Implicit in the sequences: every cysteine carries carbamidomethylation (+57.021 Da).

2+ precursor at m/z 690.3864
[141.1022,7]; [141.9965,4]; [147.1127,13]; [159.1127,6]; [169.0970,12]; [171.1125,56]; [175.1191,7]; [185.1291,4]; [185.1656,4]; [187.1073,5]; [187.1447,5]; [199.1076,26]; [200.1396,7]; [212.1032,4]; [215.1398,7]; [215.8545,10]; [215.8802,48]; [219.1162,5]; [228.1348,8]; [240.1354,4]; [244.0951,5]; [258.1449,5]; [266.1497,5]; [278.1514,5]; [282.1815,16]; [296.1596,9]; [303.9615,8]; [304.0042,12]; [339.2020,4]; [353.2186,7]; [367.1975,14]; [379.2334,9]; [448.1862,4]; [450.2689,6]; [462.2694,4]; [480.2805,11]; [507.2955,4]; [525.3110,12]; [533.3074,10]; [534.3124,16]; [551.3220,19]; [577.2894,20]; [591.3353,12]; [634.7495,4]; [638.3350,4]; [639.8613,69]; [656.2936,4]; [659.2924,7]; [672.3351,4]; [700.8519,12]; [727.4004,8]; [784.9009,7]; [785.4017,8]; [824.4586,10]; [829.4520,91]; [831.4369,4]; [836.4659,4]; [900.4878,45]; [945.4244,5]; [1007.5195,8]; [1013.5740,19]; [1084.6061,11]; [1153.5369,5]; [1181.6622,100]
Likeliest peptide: TPPALAPANLTSAR (very high)
PTMs: none | Elemental formula: C60H102N18O19 | Theoretical neutral mass: 1378.7569 Da | Error: +1.0 ppm | Share of listed intensity explained: 69% | Bond coverage: 7 of 13 | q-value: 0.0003 | Source protein: Serine/arginine repetitive matrix 2 (SRRM2, A0A3Q1M0D6) | Residues: 2339-2352 | Measured neutral mass: 1378.758 Da | Residues the ladder does not order: P7-A13
Peak identities: {"1181.6622": "y12", "829.4520": "y8", "639.8613": "y13++", "171.1125": "a2", "900.4878": "y9", "199.1076": "b2", "1013.5740": "y10", "551.3220": "b6", "282.1815": "internal PAL", "367.1975": "b4", "169.0970": "internal PA", "591.3353": "y12++", "1084.6061": "y11", "480.2805": "b5", "533.3074": "b6-H2O", "296.1596": "b3", "379.2334": "internal PPAL", "228.1348": "internal NL", "353.2186": "internal PALA", "141.1022": "internal PA-CO", "200.1396": "internal NL-CO", "215.1398": "internal LT", "175.1191": "y1", "450.2689": "internal PPALA", "278.1514": "b3-H2O", "266.1497": "internal PPA", "187.1447": "internal LT-CO", "462.2694": "b5-H2O", "507.2955": "y10++", "240.1354": "internal APA", "339.2020": "a4", "185.1291": "internal AL"}

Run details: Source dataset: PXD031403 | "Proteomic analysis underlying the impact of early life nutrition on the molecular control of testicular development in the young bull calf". The sample was prepared from Bos taurus. Sample conditions: material: testes parenchyma. Digest: trypsin. Instrument used: Q Exactive. Fragmentation used: HCD.